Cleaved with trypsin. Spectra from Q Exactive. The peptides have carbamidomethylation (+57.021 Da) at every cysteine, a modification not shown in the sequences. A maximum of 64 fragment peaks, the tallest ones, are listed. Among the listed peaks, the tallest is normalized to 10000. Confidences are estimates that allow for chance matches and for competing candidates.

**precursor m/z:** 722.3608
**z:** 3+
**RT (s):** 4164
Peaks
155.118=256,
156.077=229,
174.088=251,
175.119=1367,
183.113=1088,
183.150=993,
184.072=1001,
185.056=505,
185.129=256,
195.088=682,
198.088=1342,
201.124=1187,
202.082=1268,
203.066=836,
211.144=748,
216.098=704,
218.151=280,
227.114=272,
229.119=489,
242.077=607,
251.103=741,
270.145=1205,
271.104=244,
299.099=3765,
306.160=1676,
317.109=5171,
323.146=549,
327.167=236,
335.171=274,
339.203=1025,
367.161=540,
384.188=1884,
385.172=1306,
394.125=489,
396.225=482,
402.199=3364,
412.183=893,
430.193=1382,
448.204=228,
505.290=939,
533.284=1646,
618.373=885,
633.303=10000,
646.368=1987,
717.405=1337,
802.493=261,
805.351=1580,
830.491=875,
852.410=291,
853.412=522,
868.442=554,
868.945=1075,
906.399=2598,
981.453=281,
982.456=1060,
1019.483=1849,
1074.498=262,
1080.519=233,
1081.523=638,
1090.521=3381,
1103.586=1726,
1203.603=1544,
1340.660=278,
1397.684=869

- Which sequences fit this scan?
  1. GGSDIPLQGHLALTGDPTEMR - 0.99

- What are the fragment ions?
  a3	174.09
y1	175.12
int. IP-CO	183.15
b3-H2O	184.07
int. SD-H2O	185.06
int. LA	185.13
int. GH	195.09
int. DI-CO	201.12
b3	202.08
int. SD	203.07
int. IP	211.14
int. DI	229.12
b4-H2O	299.10
y2	306.16
b4	317.11
int. QGH	323.15
int. PLQ	339.20
int. PLQG	396.23
a5	402.20
b5-H2O	412.18
b5	430.19
int. PLQGH	533.28
y5	633.30
int. PLQGHL	646.37
y7	805.35
y16++	868.44
y16++ M+1	868.95
y8	906.40
y9	1019.48
y10	1090.52
y11	1203.60
y12	1340.66
y13	1397.68

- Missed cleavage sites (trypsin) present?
  It has none.

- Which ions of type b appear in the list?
  b3, b4 and b5.

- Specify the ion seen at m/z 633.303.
  At m/z 633.303: y5, corresponding to the last 5 residues (PTEMR), charge 1+.